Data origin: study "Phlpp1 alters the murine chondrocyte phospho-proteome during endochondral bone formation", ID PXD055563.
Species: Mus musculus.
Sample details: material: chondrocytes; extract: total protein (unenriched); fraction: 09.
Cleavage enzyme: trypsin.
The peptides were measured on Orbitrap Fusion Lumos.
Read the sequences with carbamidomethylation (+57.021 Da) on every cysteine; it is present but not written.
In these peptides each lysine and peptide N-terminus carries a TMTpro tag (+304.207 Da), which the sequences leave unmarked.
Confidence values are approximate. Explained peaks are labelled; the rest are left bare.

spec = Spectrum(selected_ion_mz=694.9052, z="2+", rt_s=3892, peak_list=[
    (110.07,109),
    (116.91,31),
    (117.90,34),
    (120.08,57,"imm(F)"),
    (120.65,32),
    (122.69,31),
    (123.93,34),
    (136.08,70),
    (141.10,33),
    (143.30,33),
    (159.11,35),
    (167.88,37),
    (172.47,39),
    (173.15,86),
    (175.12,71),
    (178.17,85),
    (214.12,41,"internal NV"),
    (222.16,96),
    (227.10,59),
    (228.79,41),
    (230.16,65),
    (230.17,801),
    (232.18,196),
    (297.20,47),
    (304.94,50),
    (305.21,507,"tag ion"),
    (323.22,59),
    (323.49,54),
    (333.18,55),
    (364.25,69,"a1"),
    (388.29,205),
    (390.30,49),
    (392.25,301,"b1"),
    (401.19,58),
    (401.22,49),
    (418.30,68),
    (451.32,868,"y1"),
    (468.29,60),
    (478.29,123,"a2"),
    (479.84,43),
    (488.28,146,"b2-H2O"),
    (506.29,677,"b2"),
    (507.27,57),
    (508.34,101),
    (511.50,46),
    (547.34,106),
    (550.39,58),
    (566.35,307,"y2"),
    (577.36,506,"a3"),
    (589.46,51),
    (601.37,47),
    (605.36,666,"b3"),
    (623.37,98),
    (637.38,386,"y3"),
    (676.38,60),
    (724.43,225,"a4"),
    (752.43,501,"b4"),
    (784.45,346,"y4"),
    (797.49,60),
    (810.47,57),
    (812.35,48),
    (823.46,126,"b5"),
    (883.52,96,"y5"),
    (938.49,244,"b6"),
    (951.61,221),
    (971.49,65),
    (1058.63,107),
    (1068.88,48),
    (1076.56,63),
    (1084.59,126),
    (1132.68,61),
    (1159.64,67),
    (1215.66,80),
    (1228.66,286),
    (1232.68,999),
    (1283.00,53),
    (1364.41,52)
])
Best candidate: SNVFADK [confident, 99%]
Modifications: only the fixed ones; Share of listed intensity explained: 52%; Bond coverage: 6 of 6; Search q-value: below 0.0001; Protein's organism: Mus musculus; Precursor neutral mass: 1387.796 Da